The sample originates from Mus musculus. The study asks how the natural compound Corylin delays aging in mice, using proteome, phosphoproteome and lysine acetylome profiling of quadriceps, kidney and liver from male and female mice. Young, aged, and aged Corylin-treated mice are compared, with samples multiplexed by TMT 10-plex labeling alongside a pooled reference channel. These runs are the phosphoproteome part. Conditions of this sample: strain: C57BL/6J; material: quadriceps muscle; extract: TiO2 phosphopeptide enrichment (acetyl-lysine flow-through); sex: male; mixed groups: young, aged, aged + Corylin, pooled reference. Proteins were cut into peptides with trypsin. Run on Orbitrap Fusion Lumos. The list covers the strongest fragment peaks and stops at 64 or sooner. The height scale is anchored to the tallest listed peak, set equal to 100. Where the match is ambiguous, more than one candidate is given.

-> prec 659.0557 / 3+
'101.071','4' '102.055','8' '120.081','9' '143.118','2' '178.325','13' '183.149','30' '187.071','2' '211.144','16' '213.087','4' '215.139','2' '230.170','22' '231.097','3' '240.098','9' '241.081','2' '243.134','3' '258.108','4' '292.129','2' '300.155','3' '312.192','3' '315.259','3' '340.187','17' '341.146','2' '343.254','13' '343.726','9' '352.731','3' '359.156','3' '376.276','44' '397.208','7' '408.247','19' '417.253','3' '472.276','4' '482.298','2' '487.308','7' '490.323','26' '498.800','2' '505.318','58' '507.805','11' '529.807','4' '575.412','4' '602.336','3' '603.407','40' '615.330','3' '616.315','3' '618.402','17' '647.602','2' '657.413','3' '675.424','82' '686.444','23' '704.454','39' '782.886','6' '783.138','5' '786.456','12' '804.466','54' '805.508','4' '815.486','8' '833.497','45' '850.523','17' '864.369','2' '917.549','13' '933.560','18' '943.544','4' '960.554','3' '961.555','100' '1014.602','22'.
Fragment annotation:
ion	m/z
immonium Q	101.071
immonium E	102.055
immonium F	120.081
internal PL-CO	183.149
internal EG	187.071
internal PL	211.144
internal TE-H2O	213.087
internal LT	215.139
tag ion	230.170
internal TE	231.097
internal EQ-H2O	240.098
internal LE	243.134
internal EQ	258.108
internal LEG	300.155
a1	315.259
internal PLE	340.187
internal TEQ-H2O	341.146
b1	343.254
internal TEQ	359.156
y1	376.276
internal PLEG	397.208
y2-H2O	487.308
b2	490.323
y7-H2O^2	498.800
y2	505.318
y7^2	507.805
a3	575.412
b3	603.407
y3	618.402
y4-H2O	657.413
y4	675.424
b4-H2O	686.444
b4	704.454
y5-H2O	786.456
y5	804.466
a5	805.508
b5-H2O	815.486
b5	833.497
y6	917.549
a6	933.560
b6-H2O	943.544
b6	961.555
y7	1014.602
Candidate: [TMT6plex]-IFLTEQPLEGLEK[TMT6plex] (99%)
Calculated monoisotopic mass: 1974.1443 Da | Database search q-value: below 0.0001 | Protein match: Dystrophin (Dmd, P11531) | Location: 2864-2876 | Taxon: Mus musculus | Order taken from the database: none